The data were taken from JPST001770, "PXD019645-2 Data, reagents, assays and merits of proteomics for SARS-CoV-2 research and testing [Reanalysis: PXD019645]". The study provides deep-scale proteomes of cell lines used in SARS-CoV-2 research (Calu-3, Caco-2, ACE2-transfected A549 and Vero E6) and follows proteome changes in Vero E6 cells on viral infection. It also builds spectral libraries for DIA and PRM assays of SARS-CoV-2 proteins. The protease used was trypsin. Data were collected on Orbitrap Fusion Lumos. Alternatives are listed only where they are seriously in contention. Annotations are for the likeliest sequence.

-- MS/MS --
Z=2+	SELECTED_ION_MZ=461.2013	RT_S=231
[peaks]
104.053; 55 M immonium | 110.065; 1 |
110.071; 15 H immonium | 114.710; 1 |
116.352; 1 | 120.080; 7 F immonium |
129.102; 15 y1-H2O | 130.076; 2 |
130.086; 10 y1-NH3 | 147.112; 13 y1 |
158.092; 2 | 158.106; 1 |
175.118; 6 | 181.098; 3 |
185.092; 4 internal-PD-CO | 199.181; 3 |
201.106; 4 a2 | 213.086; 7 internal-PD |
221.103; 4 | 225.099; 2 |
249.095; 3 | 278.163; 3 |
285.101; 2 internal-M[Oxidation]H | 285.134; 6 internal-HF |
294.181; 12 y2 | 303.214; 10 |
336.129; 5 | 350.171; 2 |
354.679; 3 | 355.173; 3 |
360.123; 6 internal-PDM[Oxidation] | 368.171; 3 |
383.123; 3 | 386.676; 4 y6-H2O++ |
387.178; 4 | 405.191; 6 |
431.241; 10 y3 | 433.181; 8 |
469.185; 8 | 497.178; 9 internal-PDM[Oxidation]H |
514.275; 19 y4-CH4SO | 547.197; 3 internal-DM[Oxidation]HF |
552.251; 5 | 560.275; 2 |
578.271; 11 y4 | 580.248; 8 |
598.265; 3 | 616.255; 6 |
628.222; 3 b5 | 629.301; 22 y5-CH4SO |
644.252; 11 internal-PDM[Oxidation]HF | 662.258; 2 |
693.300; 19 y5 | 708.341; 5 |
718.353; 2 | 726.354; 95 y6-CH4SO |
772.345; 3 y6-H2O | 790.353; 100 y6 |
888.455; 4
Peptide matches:
1) MPDM[Oxidation]HFK	almost certain
Theoretical neutral mass: 920.3884 Da
Bond coverage: 6 of 6
Precursor neutral mass: 920.388 Da
Order not shown by the fragments: none